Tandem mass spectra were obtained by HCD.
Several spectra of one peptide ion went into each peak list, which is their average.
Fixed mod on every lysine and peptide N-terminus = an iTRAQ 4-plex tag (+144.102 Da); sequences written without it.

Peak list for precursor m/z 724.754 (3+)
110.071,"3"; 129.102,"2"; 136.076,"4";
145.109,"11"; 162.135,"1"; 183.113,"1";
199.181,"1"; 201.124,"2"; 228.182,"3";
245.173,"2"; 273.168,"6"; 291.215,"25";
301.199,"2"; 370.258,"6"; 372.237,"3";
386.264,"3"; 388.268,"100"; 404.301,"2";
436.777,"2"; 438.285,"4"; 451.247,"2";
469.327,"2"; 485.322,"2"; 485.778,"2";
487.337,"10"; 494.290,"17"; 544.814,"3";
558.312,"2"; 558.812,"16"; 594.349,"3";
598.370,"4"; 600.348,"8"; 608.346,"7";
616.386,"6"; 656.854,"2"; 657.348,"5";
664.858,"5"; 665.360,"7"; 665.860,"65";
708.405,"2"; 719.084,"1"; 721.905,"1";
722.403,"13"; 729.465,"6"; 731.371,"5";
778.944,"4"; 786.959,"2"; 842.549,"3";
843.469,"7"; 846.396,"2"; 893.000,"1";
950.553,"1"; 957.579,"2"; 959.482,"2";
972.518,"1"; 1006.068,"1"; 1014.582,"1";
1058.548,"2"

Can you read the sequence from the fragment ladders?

The 3+ precursor at m/z 724.754 corresponds to a neutral mass of 2171.240 Da.

y series, read from the C-terminus, beginning at water plus a proton (19.018):
y1 291.215: +272.197 = K(+144.10)
y2 388.268: +97.053 = P
y3 487.337: +99.069 = V
y4 616.386: +129.049 = E
y5 729.465: +113.079 = L/I
y6 842.549: +113.084 = L/I
y7 957.579: +115.030 = D
How far from the last y ion to MH+? 1214.67 = an unread stretch

b series, N-terminal residue first, counted from a proton (1.007):
b1 273.168: +272.161 = Q with the terminal +144.10
b2 372.237: +99.069 = V
b3 485.322: +113.085 = L/I
b4 600.348: +115.026 = D

Between the cleavages of b 600.348 and y 957.579, by the precursor mass: 615.33 = an unread stretch

These steps get as far as QVLD<gap 615.33>DLLEVPK, leaving the gaps open. Each L may be isoleucine.

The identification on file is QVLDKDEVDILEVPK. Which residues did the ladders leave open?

- K[iTRAQ4plex]DEV: calculated 615.335, observed 615.33
Total: 2171.241 Da calculated, 2171.240 Da from the precursor.

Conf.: 99%
Assigned peaks:
145.109	intact tag
245.173	a(1)
273.168	b(1)
291.215	y(1)
370.258	y(2)-18
372.237	b(2)
388.268	y(2)
436.777	b(5)^2
469.327	y(3)-18
485.322	b(3)
485.778	b(6)-17^2
487.337	y(3)
494.290	b(6)^2
558.812	b(7)^2
598.370	y(4)-18
600.348	b(4)
608.346	b(8)^2
616.386	y(4)
656.854	b(9)-18^2
657.348	b(9)-17^2
665.860	b(9)^2
719.084	p-17^3
722.403	b(10)^2
729.465	y(5)
778.944	b(11)^2
786.959	y(11)^2
842.549	y(6)
843.469	b(12)^2
893.000	b(13)^2
950.553	y(14)^2
957.579	y(7)